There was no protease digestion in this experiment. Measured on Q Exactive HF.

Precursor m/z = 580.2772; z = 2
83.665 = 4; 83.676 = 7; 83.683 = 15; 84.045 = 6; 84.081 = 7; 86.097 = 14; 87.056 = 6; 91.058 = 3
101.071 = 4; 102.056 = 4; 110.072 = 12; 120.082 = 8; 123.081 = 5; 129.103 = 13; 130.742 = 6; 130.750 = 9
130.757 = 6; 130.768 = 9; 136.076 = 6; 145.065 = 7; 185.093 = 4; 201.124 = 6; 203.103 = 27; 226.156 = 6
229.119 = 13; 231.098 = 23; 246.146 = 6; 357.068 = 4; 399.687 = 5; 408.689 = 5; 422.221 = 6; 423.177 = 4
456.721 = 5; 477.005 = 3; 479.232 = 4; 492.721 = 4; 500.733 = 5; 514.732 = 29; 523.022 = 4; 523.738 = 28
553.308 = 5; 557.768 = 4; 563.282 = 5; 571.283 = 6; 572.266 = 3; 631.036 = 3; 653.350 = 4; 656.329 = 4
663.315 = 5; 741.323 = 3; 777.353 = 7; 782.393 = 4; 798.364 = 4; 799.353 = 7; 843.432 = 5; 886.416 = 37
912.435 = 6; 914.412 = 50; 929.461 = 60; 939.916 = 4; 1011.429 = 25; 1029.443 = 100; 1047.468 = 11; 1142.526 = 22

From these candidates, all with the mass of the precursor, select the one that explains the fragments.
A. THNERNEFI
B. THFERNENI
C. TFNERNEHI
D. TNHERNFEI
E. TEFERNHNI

TEFERNHNI, candidate E. In terms of matched b and y ions, the counts are 1 for A, 3 for B, 1 for C, 1 for D and 9 for E.

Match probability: 99%
Peak annotations: E-18 immonium 84.045; L/I immonium 86.097; N immonium 87.056; E immonium 102.056; H immonium 110.072; F immonium 120.082; a_2 203.103; y_2-17 229.119; b_2 231.098; y_2 246.146; y_7-17^2 456.721; b_8^2 514.732; y_5 653.350; b_5 663.315; b_6 777.353; y_6 782.393; a_7 886.416; y_7-17 912.435; b_7 914.412; y_7 929.461; b_8-17 1011.429